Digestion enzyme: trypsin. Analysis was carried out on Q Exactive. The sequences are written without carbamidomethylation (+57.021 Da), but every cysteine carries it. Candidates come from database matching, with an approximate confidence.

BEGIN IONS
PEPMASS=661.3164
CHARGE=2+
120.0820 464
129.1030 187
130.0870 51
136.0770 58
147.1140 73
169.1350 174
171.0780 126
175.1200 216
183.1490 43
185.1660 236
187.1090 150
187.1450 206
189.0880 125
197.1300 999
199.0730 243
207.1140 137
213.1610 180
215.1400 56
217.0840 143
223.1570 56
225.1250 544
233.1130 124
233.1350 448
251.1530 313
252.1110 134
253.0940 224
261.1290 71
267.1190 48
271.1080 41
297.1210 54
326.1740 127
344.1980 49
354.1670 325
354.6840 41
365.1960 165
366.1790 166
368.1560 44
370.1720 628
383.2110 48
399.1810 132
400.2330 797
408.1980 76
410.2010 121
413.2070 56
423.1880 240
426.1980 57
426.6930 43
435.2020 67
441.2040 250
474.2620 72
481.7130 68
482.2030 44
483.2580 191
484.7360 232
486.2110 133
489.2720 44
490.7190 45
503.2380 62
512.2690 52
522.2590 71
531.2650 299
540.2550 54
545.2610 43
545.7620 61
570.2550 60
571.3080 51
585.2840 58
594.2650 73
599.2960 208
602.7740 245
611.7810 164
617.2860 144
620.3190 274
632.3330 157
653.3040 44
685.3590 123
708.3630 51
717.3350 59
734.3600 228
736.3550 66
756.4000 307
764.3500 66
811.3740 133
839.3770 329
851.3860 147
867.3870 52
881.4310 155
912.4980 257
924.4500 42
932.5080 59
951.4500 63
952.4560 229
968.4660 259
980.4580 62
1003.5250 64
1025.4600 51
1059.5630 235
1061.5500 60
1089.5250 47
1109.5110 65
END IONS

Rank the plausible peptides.
(-17.03)-QLESFNHLHDV 0.99

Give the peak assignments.
233.1130 is y2, 370.1720 is y3, 483.2580 is y4, 620.3190 is y5, 734.3600 is y6, 881.4310 is y7, 968.4660 is y8, 484.7360 is y8²⁺, 225.1250 is b2, 354.1670 is b3, 441.2040 is b4, 839.3770 is b7, 952.4560 is b8, 1089.5250 is b9, 545.2610 is b9²⁺, 602.7740 is b10²⁺, 717.3350 is y6-NH3, 951.4500 is y8-NH3, 540.2550 is y9-H2O²⁺, 207.1140 is b2-H2O, 423.1880 is b4-H2O, 570.2550 is b5-H2O, 594.2650 is b10-NH3²⁺, 197.1300 is a2, 326.1740 is a3, 413.2070 is a4, 811.3740 is a7, 189.0880 is internal ES-CO, 199.0730 is internal ES-H2O, 217.0840 is internal ES, 223.1570 is internal HL-CO, 251.1530 is internal HL, 252.1110 is internal NH, 253.0940 is internal HD, 365.1960 is internal NHL, 366.1790 is internal LHD, 399.1810 is internal FNH, 486.2110 is internal SFNH, 503.2380 is internal HLHD, 120.0820 is Imm-F

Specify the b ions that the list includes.
b2, b3, b4, b7, b8, b9 and b10.

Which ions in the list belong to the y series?
y2, y3, y4, y5, y6, y7 and y8.

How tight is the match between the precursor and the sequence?
The expected m/z is 661.3122, making the error +6.3 ppm.